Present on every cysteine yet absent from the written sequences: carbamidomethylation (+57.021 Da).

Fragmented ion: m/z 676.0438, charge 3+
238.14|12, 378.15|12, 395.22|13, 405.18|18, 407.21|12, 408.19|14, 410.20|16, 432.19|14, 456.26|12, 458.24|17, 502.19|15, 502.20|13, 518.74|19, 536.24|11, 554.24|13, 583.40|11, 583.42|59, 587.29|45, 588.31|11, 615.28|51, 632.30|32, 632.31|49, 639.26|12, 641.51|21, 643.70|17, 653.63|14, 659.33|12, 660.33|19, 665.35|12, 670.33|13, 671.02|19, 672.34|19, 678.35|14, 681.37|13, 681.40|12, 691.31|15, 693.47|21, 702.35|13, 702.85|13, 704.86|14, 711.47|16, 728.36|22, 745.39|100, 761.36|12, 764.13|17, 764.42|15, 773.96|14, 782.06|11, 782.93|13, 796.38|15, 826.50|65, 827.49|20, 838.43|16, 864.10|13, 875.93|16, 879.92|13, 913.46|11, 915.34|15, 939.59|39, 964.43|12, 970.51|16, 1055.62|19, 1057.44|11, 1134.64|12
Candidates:
1. LSGM[Oxidation]NIIINDLDQPLIIK [0.90]
Modifications: oxidation on M4; Monoisotopic mass: 2025.1180 Da; Bond coverage: 7 of 17; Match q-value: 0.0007; Protein match: starch synthase (D1631_15570, A0A3M7LAJ4); Organism: Chryseobacterium nematophagum; Neutral mass: 2025.110 Da; Order not fixed by the main ion series: L1-M4, N5-I6, I8-D10, P14-K18
Annotation:
238.14|12 [unknown], 378.15|12 [unknown], 395.22|13 [unknown], 405.18|18 [b4], 407.21|12 [unknown], 408.19|14 [unknown], 410.20|16 [unknown], 432.19|14 [GM[Oxidation]NI internal], 456.26|12 [unknown], 458.24|17 [unknown], 502.19|15 [b5-NH3], 502.20|13 [unknown], 518.74|19 [unknown], 536.24|11 [unknown], 554.24|13 [unknown], 583.40|11 [unknown], 583.42|59 [y5], 587.29|45 [unknown], 588.31|11 [unknown], 615.28|51 [b6-NH3], 632.30|32 [unknown], 632.31|49 [b6], 639.26|12 [unknown], 641.51|21 [unknown], 643.70|17 [unknown], 653.63|14 [unknown], 659.33|12 [unknown], 660.33|19 [unknown], 665.35|12 [unknown], 670.33|13 [unknown], 671.02|19 [unknown], 672.34|19 [unknown], 678.35|14 [unknown], 681.37|13 [unknown], 681.40|12 [unknown], 691.31|15 [unknown], 693.47|21 [unknown], 702.35|13 [unknown], 702.85|13 [unknown], 704.86|14 [unknown], 711.47|16 [y6], 728.36|22 [b7-NH3], 745.39|100 [b7], 761.36|12 [unknown], 764.13|17 [unknown], 764.42|15 [unknown], 773.96|14 [unknown], 782.06|11 [unknown], 782.93|13 [unknown], 796.38|15 [unknown], 826.50|65 [y7], 827.49|20 [unknown], 838.43|16 [unknown], 864.10|13 [unknown], 875.93|16 [unknown], 879.92|13 [unknown], 913.46|11 [unknown], 915.34|15 [unknown], 939.59|39 [y8], 964.43|12 [unknown], 970.51|16 [unknown], 1055.62|19 [unknown], 1057.44|11 [unknown], 1134.64|12 [unknown]

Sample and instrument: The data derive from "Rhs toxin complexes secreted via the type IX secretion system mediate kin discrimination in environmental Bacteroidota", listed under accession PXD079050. Material from Chryseobacterium nematophagum was analysed. Sample details: material: culture supernatant (secreted proteins); time: overnight culture; extract: TCA precipitation. Cleaved with trypsin. Data acquired on timsTOF HT.